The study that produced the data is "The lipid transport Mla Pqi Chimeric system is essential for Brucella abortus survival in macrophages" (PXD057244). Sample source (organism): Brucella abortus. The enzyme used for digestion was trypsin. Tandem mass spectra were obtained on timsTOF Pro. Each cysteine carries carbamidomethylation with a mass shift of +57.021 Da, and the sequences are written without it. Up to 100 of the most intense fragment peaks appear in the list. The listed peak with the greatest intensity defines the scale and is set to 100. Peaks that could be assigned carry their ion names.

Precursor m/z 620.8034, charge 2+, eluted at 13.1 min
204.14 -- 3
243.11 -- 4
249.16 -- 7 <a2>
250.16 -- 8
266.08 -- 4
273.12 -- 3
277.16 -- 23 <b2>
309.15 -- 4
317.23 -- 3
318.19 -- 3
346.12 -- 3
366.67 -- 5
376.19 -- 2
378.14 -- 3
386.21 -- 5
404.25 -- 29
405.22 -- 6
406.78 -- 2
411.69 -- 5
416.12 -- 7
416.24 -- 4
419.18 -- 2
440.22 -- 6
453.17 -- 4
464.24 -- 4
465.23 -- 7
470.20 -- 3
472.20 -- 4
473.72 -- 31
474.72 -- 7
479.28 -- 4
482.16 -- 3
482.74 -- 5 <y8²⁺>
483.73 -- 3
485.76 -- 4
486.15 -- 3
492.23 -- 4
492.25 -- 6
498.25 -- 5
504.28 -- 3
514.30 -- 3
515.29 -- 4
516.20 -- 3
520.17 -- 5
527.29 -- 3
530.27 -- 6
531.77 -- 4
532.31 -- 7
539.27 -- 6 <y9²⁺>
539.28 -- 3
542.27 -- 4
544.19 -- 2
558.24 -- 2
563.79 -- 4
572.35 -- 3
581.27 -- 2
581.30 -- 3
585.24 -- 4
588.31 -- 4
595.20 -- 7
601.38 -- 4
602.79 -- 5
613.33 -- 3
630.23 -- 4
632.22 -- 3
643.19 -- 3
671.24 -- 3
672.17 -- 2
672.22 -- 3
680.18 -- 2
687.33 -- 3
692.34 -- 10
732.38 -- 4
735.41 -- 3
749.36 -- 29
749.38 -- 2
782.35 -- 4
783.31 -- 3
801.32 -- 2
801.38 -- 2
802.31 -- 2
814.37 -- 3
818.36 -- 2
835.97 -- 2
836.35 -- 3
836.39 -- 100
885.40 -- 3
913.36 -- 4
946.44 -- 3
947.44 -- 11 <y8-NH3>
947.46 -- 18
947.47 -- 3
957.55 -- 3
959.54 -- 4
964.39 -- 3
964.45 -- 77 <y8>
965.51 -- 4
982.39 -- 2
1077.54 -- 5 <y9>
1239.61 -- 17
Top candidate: YIMVQMGWGR
How sure: tentative, 60%